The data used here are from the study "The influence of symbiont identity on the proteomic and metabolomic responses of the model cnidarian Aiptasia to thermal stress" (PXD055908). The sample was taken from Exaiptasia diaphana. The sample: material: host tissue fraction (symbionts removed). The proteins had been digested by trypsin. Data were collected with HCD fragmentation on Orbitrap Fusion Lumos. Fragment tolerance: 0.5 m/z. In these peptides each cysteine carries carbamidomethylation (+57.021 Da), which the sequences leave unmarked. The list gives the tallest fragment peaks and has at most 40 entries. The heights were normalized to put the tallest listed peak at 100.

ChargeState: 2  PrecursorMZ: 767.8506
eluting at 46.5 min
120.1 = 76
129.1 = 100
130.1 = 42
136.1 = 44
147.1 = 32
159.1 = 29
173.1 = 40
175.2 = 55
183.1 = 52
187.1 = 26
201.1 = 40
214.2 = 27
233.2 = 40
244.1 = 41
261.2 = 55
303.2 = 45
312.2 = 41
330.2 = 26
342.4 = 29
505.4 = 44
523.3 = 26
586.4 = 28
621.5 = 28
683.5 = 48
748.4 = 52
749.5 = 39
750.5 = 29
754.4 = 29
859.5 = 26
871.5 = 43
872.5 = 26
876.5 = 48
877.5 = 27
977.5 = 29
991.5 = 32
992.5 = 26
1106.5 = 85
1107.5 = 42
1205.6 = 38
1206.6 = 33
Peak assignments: 175.2 [y1 +R] | 505.4 [y4 +CLG] | 748.4 [y6 +GW] | 876.5 [y7 +Q] | 991.5 [y8 +D] | 1106.5 [y9 +D] | 1205.6 [y10 +V] | 201.1 [b2 +LS] | 330.2 [b3 +E] | 214.2 [y2-H2O] | 859.5 [y7-NH3] | 183.1 [b2-H2O] | 312.2 [b3-H2O] | 173.1 [a2] | 159.1 [imm. W] | 877.5 [y7+i] | 1107.5 [y9+i] | 1206.6 [y10+i]
Best candidate: LSEVDDQGWCLGR (near certain, 99%)
Chemical formula: C64H99N19O23S
Mass error: -1.0 ppm
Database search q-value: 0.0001
Source protein: Protein kinase C and casein kinase substrate in neurons protein 2-like (A0A913WVF7)
Location: 443-455
Organism: Exaiptasia diaphana
Order not shown by the fragments: L1-S2, G8-W9, C10-G12